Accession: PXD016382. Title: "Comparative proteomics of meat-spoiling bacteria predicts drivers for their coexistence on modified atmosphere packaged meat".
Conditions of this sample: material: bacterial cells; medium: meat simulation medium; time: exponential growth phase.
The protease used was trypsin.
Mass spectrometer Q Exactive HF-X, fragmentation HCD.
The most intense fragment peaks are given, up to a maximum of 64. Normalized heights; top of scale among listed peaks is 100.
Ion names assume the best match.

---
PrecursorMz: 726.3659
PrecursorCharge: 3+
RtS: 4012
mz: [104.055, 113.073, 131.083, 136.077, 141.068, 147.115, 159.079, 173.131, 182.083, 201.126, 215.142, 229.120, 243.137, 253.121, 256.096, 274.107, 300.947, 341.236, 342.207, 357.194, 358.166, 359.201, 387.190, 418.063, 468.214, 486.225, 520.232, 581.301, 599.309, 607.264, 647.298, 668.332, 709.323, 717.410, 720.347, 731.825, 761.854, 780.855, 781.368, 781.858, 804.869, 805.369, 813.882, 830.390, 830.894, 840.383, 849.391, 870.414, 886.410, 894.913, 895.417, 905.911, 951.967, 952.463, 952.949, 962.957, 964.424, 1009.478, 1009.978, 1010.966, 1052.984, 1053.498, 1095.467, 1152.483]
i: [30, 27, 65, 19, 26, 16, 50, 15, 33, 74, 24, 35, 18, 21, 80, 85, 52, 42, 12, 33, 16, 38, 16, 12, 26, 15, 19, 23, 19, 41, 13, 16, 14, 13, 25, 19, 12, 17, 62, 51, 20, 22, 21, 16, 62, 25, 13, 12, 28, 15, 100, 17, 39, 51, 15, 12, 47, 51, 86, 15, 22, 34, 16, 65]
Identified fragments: 1152.483 (y10), 781.368 (y14-NH3^2), 964.424 (y8), 607.264 (y5), 104.055 (immonium M), 468.214 (b4-H2O), 720.347 (y6), 215.142 (a2), 581.301 (b5-H2O), 520.232 (y4), 599.309 (b5), 243.137 (b2), 1095.467 (y9), 387.190 (y3-H2O), 358.166 (internal-DEL), 147.115 (y1), 486.225 (b4), 849.391 (y7), 342.207 (internal-DII)
Leading candidate: ELQDIISILGMDELSDEEK
Estimated probability: 99%
Monoisotopic mass: 2176.0457 Da
Bond coverage: 11 of 18
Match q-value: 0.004
Residues whose order the peaks leave open: E1-L2, Q3-D4, I6-L9, D16-E18